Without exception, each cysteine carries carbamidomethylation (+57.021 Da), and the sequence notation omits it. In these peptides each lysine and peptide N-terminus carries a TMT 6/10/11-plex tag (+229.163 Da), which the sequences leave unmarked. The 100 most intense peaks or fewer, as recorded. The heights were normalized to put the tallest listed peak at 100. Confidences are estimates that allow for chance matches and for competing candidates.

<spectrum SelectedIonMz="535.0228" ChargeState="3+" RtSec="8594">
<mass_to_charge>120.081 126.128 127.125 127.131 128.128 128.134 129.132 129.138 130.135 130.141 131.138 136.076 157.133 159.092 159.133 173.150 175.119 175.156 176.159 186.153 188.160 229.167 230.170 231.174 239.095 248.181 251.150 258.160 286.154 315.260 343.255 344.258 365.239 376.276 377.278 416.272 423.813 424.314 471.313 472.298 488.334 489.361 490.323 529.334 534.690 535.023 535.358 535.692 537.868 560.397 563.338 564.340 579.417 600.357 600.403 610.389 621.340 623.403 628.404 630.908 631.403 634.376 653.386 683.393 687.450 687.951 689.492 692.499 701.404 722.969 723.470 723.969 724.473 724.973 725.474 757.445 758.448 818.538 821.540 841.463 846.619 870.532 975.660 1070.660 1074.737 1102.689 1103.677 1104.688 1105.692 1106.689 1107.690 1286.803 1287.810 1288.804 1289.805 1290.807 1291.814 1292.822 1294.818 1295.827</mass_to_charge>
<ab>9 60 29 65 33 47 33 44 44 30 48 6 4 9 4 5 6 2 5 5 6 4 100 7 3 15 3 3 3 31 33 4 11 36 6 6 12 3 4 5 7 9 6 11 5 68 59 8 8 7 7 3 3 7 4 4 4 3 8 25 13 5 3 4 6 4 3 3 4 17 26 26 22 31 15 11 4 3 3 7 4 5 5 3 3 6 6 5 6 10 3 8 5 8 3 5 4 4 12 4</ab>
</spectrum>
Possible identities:
#1 IWVELKK: 99%
Mods: only the fixed ones; Chemical formula: C69[13C]12H134N13[15N]3O16; Theoretical neutral mass: 1602.0477 Da; Mass error: -0.7 ppm; Matched intensity: 67%; Bond coverage: 6 of 6; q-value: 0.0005; Source protein: CCA tRNA nucleotidyltransferase 1, mitochondrial (TRNT1, Q96Q11); Protein positions: 238-244; Stretches of unproven order: none
Annotated peaks: 230.170 cleaved tag, 535.023 parent+++, 127.131 reporter, 126.128 reporter, 535.358 parent+++ isotope, 131.138 reporter, 128.134 reporter, 130.135 reporter, 129.138 reporter, 376.276 y1, 129.132 reporter, 343.255 b1, 128.128 reporter, 315.260 a1, 130.141 reporter, 127.125 reporter, 630.908 y6++, 423.813 y3++, 757.445 b4, 529.334 b2, 159.092 immonium W, 628.404 b3, 537.868 y5++, 535.692 parent+++ 2nd isotope, 488.334 y4++, 231.174 cleaved tag isotope, 377.278 y1 isotope, 975.660 y4, 870.532 b5, 344.258 b1 isotope, 600.403 a3, 610.389 b3-H2O, 758.448 b4 isotope, 846.619 y3, 1074.737 y5, 424.314 y3++ isotope

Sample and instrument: Organism of origin: Homo sapiens. Sample details: material: lung tissue; clinical group: never-smoker lung adenocarcinoma without EGFR or ALK alteration; extract: tryptic peptides, high-pH reversed-phase fraction, global proteome; fraction: 6. Protein digestion was performed with trypsin. The fragmentation method was HCD, and the measurements were made on Q Exactive.